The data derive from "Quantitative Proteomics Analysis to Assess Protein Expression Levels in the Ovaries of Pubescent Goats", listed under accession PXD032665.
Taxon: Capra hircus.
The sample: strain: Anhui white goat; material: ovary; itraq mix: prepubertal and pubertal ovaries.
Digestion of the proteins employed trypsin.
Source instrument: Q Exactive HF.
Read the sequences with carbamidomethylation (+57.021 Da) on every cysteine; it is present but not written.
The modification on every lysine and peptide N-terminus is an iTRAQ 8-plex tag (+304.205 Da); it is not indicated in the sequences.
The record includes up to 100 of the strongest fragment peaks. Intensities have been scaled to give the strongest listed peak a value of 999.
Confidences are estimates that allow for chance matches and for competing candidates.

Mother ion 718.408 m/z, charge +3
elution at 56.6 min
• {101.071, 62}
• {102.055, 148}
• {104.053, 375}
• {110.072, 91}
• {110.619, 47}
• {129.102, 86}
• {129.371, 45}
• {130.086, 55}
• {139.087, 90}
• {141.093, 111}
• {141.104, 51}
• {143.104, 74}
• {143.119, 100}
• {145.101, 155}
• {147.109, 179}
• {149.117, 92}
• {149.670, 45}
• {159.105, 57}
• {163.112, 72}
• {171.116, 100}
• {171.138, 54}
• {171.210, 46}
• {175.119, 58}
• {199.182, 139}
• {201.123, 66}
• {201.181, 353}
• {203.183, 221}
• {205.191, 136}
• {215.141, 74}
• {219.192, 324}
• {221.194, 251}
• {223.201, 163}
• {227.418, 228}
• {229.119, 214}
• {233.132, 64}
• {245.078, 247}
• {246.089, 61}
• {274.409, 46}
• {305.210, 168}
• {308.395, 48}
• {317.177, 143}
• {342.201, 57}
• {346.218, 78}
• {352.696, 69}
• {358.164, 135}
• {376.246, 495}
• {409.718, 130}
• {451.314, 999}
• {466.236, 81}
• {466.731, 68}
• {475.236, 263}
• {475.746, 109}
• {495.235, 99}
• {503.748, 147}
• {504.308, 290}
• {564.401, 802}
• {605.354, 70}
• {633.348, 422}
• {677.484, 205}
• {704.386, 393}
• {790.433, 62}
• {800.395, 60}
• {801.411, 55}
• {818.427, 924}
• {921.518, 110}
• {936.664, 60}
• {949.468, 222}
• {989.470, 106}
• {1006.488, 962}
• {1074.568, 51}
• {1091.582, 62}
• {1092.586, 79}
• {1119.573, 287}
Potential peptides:
- AQEANMGLLDEILK - confident, 99%
Molecular formula: C80[13C]14H161N23[15N]2O29S; Share of listed intensity explained: 59%; Bonds covered: 11 of 13; Neutral mass: 2152.202 Da; Stretches of unproven order: L9-E11
Fragment annotation: 101.071 (imm Q) | 102.055 (imm E) | 104.053 (imm M) | 201.123 (int. LD-CO) | 229.119 (int. LD) | 245.078 (int. DE) | 246.089 (int. NM) | 305.210 (intact tag) | 342.201 (int. LLD) | 376.246 (b1) | 451.314 (y1) | 504.308 (b2) | 564.401 (y2) | 605.354 (a3) | 633.348 (b3) | 677.484 (y3) | 704.386 (b4) | 790.433 (a5) | 818.427 (b5) | 949.468 (b6) | 989.470 (b7-NH3) | 1006.488 (b7) | 1091.582 (a8) | 1092.586 (a8 isotope) | 1119.573 (b8)